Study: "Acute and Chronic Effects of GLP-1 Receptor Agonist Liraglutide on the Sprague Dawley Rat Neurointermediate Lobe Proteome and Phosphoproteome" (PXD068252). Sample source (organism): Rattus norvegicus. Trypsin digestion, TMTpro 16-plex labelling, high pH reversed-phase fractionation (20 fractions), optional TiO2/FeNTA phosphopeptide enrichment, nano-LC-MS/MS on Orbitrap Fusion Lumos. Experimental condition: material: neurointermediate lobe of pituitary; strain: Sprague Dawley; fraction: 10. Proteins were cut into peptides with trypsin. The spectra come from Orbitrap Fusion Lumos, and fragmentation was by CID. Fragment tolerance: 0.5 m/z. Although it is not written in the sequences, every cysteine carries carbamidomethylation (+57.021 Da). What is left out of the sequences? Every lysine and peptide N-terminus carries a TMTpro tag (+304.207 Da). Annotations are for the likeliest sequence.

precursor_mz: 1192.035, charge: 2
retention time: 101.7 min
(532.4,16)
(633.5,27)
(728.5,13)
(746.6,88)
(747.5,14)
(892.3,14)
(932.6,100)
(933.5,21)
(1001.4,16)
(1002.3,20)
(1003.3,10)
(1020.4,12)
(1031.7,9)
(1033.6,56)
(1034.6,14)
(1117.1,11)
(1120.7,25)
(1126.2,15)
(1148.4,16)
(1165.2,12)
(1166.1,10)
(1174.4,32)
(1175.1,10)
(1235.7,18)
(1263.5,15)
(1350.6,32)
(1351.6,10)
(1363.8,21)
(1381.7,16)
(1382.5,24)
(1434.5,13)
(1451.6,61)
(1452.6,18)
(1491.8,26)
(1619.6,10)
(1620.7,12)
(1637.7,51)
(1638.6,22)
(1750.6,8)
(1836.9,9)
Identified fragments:
532.4 → b2
633.5 → b3
728.5 → b4-H2O
746.6 → b4
747.5 → b4 13C
892.3 → y9
932.6 → b5
933.5 → b5 13C
1020.4 → y10
1033.6 → b6
1034.6 → b6 13C
1120.7 → b7
1148.4 → y11
1235.7 → b8
1263.5 → y12
1350.6 → y13
1351.6 → y13 13C
1363.8 → b9
1434.5 → y14-NH3
1451.6 → y14
1452.6 → y14 13C
1491.8 → b10
1619.6 → y15-H2O
1620.7 → y15-NH3
1637.7 → y15
1638.6 → y15 13C
1750.6 → y16
1836.9 → b13
ID: NLTLWTSDQQDDDGGEGNN, near certain
Modified residues: only the fixed ones | Elemental formula: C91[13C]7H148N26[15N]2O41 | Calculated mass: 2382.0532 Da | Cleavages seen: 10 of 18 | From protein: 14-3-3 protein gamma (Ywhag, P61983) | Neutral mass: 2382.055 Da | Peptide ends: one end was not made by the enzyme